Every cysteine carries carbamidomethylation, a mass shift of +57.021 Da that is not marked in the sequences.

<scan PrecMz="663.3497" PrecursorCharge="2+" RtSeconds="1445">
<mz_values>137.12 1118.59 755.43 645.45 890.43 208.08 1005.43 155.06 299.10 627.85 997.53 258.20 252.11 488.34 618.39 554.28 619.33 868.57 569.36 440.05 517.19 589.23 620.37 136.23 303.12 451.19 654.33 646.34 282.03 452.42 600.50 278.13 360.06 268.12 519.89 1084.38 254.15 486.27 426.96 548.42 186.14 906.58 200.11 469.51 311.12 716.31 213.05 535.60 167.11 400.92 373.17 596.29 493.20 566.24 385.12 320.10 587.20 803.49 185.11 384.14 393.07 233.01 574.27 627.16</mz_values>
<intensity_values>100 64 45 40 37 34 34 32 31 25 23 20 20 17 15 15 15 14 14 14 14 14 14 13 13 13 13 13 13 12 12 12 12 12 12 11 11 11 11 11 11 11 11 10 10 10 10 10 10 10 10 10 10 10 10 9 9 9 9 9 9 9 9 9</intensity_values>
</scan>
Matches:
* AK(+8)LDSSETTMVK(+8) (prob. 99%)
Modified residues: a heavy SILAC label on K2 and a heavy SILAC label on K12; Monoisotopic mass: 1324.6879 Da; Intensity explained: 38%; Protein match: SUMO-activating enzyme subunit 1 (SAE1, Q9UBE0); Location: 197-208; Protein's organism: Homo sapiens
Peaks accounted for:
ion	m/z
y1-H2O	137.12
y1	155.06
b2	208.08
y2	254.15
b3-H2O	303.12
y3	385.12
y4	486.27
y5	587.20
y11²⁺	627.85
parent-H2O²⁺	654.33
y6	716.31
y7	803.49
y8	890.43
y9	1005.43
y10	1118.59

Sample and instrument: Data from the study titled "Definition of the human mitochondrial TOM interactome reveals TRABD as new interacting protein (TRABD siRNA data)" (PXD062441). Sample source (organism): Homo sapiens. The sample: strain: HEK293 Flp-In T-REx; material: whole cell lysate; medium: SILAC DMEM high glucose with 10% dialyzed FBS; time: 72 h after siRNA transfection; silac mix: TRABD siRNA versus non-targeting siRNA. enzyme=trypsin. Spectra were recorded on Orbitrap Ascend using HCD fragmentation. Low-resolution MS/MS; allow 0.5 m/z on fragment masses.